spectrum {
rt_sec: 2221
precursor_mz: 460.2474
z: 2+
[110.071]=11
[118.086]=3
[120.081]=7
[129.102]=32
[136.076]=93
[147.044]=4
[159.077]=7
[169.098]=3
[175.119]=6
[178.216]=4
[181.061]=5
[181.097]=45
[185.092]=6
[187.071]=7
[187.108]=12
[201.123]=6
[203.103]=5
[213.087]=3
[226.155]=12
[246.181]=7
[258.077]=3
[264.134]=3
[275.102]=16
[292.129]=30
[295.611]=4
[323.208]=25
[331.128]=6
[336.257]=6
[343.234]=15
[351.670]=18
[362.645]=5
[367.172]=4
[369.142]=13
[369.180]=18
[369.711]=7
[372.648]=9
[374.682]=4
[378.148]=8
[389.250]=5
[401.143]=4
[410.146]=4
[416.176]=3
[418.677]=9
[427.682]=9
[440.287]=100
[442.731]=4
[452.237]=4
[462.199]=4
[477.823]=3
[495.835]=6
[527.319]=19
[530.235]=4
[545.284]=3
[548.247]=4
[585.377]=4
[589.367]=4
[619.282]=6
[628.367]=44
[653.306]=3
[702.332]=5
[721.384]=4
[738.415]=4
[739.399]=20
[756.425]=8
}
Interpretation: YQTSPPKV (confidence 99%)
Modifications: none; Calculated monoisotopic mass: 918.4811 Da; Mass error: -0.9 ppm; Backbone bonds with an ion: 7 of 7; Source protein: Microtubule-actin cross-linking factor 1, isoforms 1/2/3/4/5 (MACF1, Q9UPN3); Location: 2003-2010; Taxon: Homo sapiens; Precursor neutral mass: 918.480 Da; Residues the ladder does not order: none
Fragment annotation: 118.086 [y1] | 246.181 [y2] | 343.234 [y3] | 440.287 [y4] | 527.319 [y5] | 628.367 [y6] | 756.425 [y7] | 292.129 [b2] | 738.415 [y7-H2O] | 739.399 [y7-NH3] | 369.711 [y7-H2O 2+] | 275.102 [b2-NH3] | 462.199 [b4-H2O] | 264.134 [a2] | 185.092 [internal SP] | 226.155 [internal PK] | 323.208 [internal PPK] | 136.076 [immonium Y]

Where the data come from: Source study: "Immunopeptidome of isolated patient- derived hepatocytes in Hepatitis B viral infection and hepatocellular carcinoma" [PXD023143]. Sampled organism(s): Homo sapiens. Conditions of this sample: extract: HLA-I bound peptides (immunoprecipitation). Digestion enzyme: none used. The spectra come from Orbitrap Fusion Lumos, and fragmentation was by HCD.